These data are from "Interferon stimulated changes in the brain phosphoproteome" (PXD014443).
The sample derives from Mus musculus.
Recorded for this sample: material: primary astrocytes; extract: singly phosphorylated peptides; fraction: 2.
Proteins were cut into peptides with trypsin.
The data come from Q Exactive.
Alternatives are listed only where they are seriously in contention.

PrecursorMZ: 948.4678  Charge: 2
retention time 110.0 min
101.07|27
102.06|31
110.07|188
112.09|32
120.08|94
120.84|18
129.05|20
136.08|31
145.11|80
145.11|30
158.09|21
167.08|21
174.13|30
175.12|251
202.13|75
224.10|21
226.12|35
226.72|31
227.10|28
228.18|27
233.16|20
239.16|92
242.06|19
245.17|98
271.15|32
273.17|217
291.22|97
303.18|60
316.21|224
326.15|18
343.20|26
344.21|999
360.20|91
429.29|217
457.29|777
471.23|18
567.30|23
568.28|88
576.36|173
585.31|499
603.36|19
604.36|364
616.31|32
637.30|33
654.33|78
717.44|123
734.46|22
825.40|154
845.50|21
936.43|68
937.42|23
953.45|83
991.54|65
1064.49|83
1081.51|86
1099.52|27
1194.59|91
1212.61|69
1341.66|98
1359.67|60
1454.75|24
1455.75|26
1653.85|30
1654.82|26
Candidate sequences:
* [+144.1021]-GAALFLQQGNS[+79.9663]PQGQR - firm, 99%
Modifications: an iTRAQ 4-plex tag on the N-terminus and phosphorylation on S11 | Formula: C75[13C]3H127N25[15N]O27P | Theoretical neutral mass: 1894.9173 Da | Precursor mass error: +2.0 ppm | Bonds covered: 11 of 15 | Organism: Mus musculus | Measured neutral mass: 1894.921 Da
Fragment ions:
101.07 Q immonium
112.09 R-NH3 immonium
120.08 F immonium
145.11 tag ion
158.09 y1-NH3
174.13 a1
175.12 y1
202.13 b1
226.12 int. PQ
245.17 a2
273.17 b2
303.18 y2
316.21 a3
344.21 b3
360.20 y3
429.29 a4
457.29 b4
471.23 y4-NH3
568.28 y5-NH3
576.36 a5
585.31 y5
604.36 b5
654.33 y6-H3PO4
717.44 b6
825.40 y8-H3PO4
845.50 b7
953.45 y9-H3PO4
1081.51 y10-H3PO4
1194.59 y11-H3PO4
1341.66 y12-H3PO4
1454.75 y13-H3PO4
1455.75 y13-H3PO4 13C